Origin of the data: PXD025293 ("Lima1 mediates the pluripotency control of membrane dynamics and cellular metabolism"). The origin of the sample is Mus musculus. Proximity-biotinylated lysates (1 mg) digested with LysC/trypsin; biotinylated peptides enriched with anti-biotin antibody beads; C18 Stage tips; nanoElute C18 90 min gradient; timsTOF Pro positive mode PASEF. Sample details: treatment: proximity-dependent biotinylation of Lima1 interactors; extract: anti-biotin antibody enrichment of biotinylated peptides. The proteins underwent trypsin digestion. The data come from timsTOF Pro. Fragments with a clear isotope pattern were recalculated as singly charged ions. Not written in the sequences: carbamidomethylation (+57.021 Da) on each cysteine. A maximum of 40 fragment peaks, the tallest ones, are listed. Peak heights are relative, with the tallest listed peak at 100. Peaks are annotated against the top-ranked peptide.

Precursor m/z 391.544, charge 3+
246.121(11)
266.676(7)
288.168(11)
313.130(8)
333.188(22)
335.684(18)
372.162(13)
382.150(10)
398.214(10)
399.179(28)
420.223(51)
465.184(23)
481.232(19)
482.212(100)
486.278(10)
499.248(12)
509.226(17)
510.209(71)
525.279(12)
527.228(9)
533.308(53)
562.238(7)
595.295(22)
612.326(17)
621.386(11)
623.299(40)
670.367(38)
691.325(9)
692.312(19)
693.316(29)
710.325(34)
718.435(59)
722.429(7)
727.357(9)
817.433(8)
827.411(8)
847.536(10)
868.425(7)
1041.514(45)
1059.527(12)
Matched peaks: -
Ranked matches: unassigned